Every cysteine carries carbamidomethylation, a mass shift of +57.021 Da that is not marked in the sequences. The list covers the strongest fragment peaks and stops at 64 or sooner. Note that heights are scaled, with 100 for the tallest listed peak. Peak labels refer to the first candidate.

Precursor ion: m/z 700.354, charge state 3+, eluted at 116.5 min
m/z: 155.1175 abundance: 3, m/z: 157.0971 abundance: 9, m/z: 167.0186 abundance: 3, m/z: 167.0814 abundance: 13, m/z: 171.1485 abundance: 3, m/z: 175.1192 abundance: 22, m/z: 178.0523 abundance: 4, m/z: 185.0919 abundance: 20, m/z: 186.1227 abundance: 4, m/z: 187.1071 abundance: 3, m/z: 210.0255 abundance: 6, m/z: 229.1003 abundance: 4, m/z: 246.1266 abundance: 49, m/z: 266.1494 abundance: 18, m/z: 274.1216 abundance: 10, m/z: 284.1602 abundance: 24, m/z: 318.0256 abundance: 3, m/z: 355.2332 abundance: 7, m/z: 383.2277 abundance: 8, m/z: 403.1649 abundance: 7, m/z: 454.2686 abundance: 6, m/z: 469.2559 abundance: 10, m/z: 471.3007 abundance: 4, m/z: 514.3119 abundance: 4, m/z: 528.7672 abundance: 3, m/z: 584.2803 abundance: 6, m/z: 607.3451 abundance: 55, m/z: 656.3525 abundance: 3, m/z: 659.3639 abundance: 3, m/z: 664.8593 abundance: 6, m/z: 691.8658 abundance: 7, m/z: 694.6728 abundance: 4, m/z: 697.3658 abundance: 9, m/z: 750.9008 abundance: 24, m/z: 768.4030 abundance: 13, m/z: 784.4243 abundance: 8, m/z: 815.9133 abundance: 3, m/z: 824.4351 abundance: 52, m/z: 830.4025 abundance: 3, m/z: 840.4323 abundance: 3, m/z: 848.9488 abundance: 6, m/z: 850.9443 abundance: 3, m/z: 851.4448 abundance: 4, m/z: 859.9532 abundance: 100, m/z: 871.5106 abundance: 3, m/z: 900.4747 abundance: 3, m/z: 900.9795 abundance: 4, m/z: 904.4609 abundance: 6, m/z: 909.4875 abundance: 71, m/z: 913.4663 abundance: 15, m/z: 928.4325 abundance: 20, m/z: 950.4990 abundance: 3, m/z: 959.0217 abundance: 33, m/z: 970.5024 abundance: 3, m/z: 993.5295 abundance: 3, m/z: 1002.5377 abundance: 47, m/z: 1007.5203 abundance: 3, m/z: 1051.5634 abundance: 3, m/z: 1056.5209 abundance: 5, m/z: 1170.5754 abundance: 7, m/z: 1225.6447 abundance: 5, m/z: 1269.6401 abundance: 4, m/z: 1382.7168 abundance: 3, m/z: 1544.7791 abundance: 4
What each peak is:
175.1192 y1
246.1266 a2
274.1216 b2
403.1649 b3
469.2559 y3
528.7672 y8²⁺
584.2803 y4
691.8658 y11²⁺
694.6728 p-NH3³⁺
697.3658 y5
768.4030 y6
784.4243 y13²⁺
830.4025 b7
840.4323 y14-NH3²⁺
848.9488 y14²⁺
904.4609 y15-H2O²⁺
913.4663 y15²⁺
928.4325 y7
1056.5209 y8
1170.5754 y9
1269.6401 y10
1382.7168 y11
Peptide: CLEEGKLVNKCALDFFR
Confidence: 99%
Not ruled out: n/a
Chemical formula: C92H147N25O27S2
Theoretical neutral mass: 2098.0340 Da
Matched intensity: 27%
Bond coverage: 13 of 16
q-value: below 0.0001
Organism: Homo sapiens
Measured neutral mass: 2098.040 Da

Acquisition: Species in the dataset: Homo sapiens and Mus musculus. The digestion used trypsin. Mass spectrometer: Q Exactive.